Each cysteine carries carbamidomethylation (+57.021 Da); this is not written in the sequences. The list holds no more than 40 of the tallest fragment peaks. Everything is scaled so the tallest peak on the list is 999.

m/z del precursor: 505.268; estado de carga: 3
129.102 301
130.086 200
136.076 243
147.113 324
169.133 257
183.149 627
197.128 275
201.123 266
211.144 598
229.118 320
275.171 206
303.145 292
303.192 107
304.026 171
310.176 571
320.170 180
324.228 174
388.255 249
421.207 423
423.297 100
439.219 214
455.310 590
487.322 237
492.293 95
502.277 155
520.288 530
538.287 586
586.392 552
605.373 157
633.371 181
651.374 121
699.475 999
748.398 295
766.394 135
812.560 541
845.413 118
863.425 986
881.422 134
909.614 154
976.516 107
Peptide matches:
1. YRISLDDLVEYK	0.99
Calculated mass: 1512.7824 Da
Matched intensity: 54%
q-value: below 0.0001
Neutral mass: 1512.782 Da
Order taken from the database: Y1-R2, I3-S4
Peaks accounted for:
y1-H2O	129.10
y1-NH3	130.09
imm Y	136.08
y1	147.11
IS internal	201.12
LD internal	229.12
b2-NH3	303.15
y2	310.18
b2	320.17
y3-H2O	421.21
y3	439.22
a4	492.29
b4-H2O	502.28
b4	520.29
y4	538.29
a5	605.37
b5	633.37
y5	651.37
b6	748.40
y6	766.39
b7-H2O	845.41
b7	863.43
y7	881.42
b8	976.52
Apparently also in the isolation window: VPLIVVIGAK, charge 2, m/z 504.84; its peaks: b2 197.13, y3 275.17, y4 388.26, b4 423.30, y5 487.32, y6 586.39, y7 699.48, y8 812.56, y9 909.61

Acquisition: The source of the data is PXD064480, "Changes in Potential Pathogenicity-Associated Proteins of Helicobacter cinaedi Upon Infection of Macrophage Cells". Species: Helicobacter cinaedi CCUG 18818 = ATCC BAA-847. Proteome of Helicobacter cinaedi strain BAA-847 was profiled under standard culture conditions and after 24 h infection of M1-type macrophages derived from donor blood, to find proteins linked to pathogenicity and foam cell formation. Recorded for this sample: strain: ATCC BAA-847. The sample was digested using trypsin. Note that the instrument was Q Exactive HF.